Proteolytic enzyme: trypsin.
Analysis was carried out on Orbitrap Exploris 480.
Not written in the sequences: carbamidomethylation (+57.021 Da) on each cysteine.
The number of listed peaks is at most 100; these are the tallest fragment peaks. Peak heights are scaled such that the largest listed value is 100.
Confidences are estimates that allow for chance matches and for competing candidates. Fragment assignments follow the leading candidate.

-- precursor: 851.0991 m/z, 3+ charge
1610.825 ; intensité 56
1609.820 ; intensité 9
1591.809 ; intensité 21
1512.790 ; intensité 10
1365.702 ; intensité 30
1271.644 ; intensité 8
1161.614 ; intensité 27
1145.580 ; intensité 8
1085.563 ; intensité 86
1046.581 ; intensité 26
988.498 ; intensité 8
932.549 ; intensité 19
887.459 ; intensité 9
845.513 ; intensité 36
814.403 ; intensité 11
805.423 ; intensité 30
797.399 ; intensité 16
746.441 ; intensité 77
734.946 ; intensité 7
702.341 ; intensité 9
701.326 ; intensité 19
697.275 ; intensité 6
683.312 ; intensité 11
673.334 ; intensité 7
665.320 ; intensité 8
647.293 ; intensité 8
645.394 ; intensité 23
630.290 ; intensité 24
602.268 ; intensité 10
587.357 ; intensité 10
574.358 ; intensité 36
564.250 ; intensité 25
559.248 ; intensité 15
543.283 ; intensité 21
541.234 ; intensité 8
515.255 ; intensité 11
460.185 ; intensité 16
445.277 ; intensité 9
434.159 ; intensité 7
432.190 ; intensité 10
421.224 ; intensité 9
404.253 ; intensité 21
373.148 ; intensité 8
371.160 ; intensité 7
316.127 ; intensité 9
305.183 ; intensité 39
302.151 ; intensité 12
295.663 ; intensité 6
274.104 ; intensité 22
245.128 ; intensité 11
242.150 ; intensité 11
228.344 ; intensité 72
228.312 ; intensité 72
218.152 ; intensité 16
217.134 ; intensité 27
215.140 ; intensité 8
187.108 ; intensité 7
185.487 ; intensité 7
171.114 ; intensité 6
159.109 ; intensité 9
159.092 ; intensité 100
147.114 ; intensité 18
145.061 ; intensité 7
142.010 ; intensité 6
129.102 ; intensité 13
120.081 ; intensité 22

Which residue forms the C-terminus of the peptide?
Lysine (K)

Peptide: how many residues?
26 residues.

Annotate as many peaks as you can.
y1 147.114
y2 218.152
y3 305.183
y4 404.253
y6 574.358
y7 645.394
y8 746.441
y9 845.513
y10 932.549
y11 1046.581
y12 1161.614
y14 1365.702
y15 1512.790
y16 1609.820
y16(2+) 805.423
b2 145.061
b3 274.104
b4 460.185
b5 559.248
b6 630.290
b7 701.326
b8 814.403
y1-H2O 129.102
y16-H2O 1591.809
y21-NH3(2+) 988.498
b5-H2O 541.234
b7-H2O 683.312
a4 432.190
a7 673.334
int. VA 171.114
int. SV 187.108
int. PF-CO 217.134
int. VAA 242.150
int. PF 245.128
int. PFG 302.151
int. PFGFD 564.250
immonium F 120.081
immonium W 159.092

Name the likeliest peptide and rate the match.
SGEWVAAIGAPFGFDNSVTAGIVSAK
Probability correct: 99%

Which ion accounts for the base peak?
The annotation at m/z 159.092 is immonium W, which stands for the immonium ion of tryptophan.

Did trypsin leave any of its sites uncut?
No.

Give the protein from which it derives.
Probable periplasmic serine endoprotease DegP-like (mucD, A0AAX2J4T5), residues 186 to 211.